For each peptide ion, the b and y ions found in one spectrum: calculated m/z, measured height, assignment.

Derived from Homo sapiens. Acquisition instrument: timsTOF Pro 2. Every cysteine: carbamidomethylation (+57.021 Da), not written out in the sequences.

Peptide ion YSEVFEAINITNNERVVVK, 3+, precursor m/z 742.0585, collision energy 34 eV
380.145 71 b3
479.214 35 b4
529.801 63 y9 2+
600.419 35 y5
626.282 44 b5
699.907 51 y12 2+
735.425 54 y13 2+
755.325 42 b6
799.947 90 y14 2+
826.362 28 b7
873.481 100 y15 2+
890.929 65 b15 2+
923.015 64 y16 2+
987.536 59 y17 2+
989.997 67 b17 2+
1031.052 88 y18 2+
1058.595 52 y9
1166.573 37 b10

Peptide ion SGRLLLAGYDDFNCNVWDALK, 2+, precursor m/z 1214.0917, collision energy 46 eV
331.234 66 y3
632.340 70 y5
640.414 100 b6
845.452 55 y7
1161.590 57 b11
1308.658 21 b12

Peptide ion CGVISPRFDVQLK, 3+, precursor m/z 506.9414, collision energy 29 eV
218.059 50 b2
260.197 24 y2
317.128 57 b3
388.255 100 y3
430.212 8 b4
487.324 50 y4
501.790 31 y8 2+
545.306 44 y9 2+
601.848 78 y10 2+
602.351 81 y5
630.314 79 b11 2+
651.382 43 y11 2+
679.893 76 y12 2+
749.419 29 y6
1002.573 28 y8
1032.493 33 b9

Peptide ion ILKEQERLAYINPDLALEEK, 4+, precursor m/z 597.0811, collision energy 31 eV
259.645 40 y4 2+
276.155 40 y2
405.198 39 y3
449.261 49 b7 2+
457.745 100 y8 2+
484.313 32 b4
514.767 52 y9 2+
518.282 46 y4
541.322 49 b9 2+
589.319 37 y5
612.372 93 b5
622.854 66 b10 2+
679.396 73 b11 2+
702.403 92 y6
736.417 55 b12 2+
741.414 26 b6
817.430 54 y7
842.457 31 b14 2+
897.515 35 b7
898.999 27 b15 2+
914.483 67 y8
951.502 20 y16 2+
1028.526 15 y9
1081.636 56 b9
1244.700 44 b10

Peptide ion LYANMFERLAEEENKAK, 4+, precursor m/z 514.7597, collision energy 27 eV
277.155 37 b2
346.245 22 y3
348.192 25 b3
359.690 33 y6 2+
424.211 32 y7 2+
460.288 37 y4
589.330 31 y5
594.323 24 y10 2+
658.844 57 y11 2+
718.373 24 y6
732.378 100 y12 2+
734.350 23 b12 2+
797.898 77 y13 2+
798.872 31 b13 2+
847.416 62 y7
854.920 71 y14 2+
855.893 26 b14 2+
890.438 40 y15 2+
918.453 18 y8
1031.537 12 y9

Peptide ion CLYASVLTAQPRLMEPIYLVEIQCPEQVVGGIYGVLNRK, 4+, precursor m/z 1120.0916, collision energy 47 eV
274.122 70 b2
437.185 55 b3
508.222 100 b4
595.254 33 b5
694.323 46 b6
807.407 70 b7
894.975 59 y16 2+
908.455 48 b8
959.004 59 y17 2+
979.492 61 b9
1080.068 54 y19 2+
1107.550 47 b10
1110.581 81 b19 2+
1175.690 49 y11
1224.637 54 b21 2+
1372.744 79 y24 2+

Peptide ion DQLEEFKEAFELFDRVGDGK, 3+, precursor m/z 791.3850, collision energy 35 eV
244.093 71 b2
357.177 34 b3
503.769 85 y9 2+
615.262 47 b5
641.825 94 y11 2+
741.865 8 y13 2+
746.379 32 y7
762.330 44 b6
805.912 72 y14 2+
879.446 69 y15 2+
893.448 39 y8
943.968 78 y16 2+
998.986 96 b16 2+
1006.532 86 y9
1008.489 71 y17 2+
1019.468 6 b8
1065.031 100 y18 2+
1085.010 86 b18 2+
1090.505 39 b9
1113.521 6 b19 2+
1135.574 61 y10
1282.643 17 y11

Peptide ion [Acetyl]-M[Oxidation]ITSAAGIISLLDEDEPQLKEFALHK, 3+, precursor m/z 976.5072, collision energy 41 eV
303.137 26 b2
404.185 26 b3
562.254 21 b5
605.851 41 y10 2+
615.361 42 y5
633.291 25 b6
690.313 18 b7
744.404 29 y6
792.407 28 y13 2+
803.397 4 b8
849.920 25 y14 2+
872.499 28 y7
906.462 33 y15 2+
916.481 15 b9
963.004 27 y16 2+
1003.513 28 b10
1006.520 32 y17 2+
1063.062 32 y18 2+
1119.604 21 y19 2+
1148.115 35 y20 2+
1183.634 16 y21 2+
1210.694 20 y10
1219.152 100 y22 2+
1262.668 46 y23 2+
1313.192 21 y24 2+
1369.734 22 y25 2+
1391.204 21 b25 2+

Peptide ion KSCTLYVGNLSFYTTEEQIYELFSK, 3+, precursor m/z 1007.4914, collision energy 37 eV
234.145 63 y2
381.213 83 y3
494.297 87 y4
512.250 65 b9 2+
590.297 51 b5
612.308 56 b11 2+
623.340 42 y5
685.842 35 b12 2+
744.367 45 y12 2+
753.360 32 b6
767.374 46 b13 2+
786.403 44 y6
817.898 79 b14 2+
825.898 51 y13 2+
852.428 49 b7
899.433 43 y14 2+
899.487 46 y7
932.943 61 b16 2+
942.949 74 y15 2+
997.464 30 b17 2+
1023.493 31 b9
1027.546 100 y8
1061.494 50 b18 2+
1085.023 37 y18 2+
1118.036 56 b19 2+
1134.557 41 y19 2+
1136.577 20 b10
1156.589 41 y9
1264.089 61 b21 2+
1285.631 51 y10
1320.630 45 b22 2+
1370.677 22 b12
1386.679 21 y11
1394.165 63 b23 2+
1446.686 54 y24 2+
1487.726 27 y12
1634.788 39 b14
1650.790 29 y13

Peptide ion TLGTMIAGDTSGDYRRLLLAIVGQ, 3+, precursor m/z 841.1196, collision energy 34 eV
215.139 27 b2
272.160 48 b3
373.208 48 b4
487.287 46 y5
504.249 37 b5
617.333 41 b6
651.406 57 y11 2+
688.370 31 b7
713.456 25 y7
745.391 37 b8
860.418 45 b9
917.495 66 y17 2+
953.013 71 y18 2+
1009.555 79 y19 2+
1053.554 28 b20 2+
1075.075 41 y20 2+
1110.096 50 b21 2+
1125.599 36 y21 2+
1154.110 100 y22 2+
1159.630 30 b22 2+
1188.141 36 b23 2+

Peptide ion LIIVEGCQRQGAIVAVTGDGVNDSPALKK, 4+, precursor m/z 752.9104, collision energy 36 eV
227.175 71 b2
275.208 72 y2
340.259 82 b3
439.328 87 b4
459.329 75 y4
514.790 94 y10 2+
556.382 54 y5
572.304 58 y11 2+
599.324 98 b10 2+
600.815 100 y12 2+
625.392 56 b6
643.414 48 y6
651.338 98 y13 2+
663.353 98 b12 2+
700.873 61 y14 2+
736.391 40 y15 2+
785.925 58 y16 2+
872.484 41 y8
971.552 44 y9
1028.573 42 y10
1143.600 93 y11
1183.610 8 b23 2+
1200.622 33 y12
1221.132 97 y24 2+
1285.653 65 y25 2+
1301.670 62 y13
1325.699 18 b12
1471.775 52 y15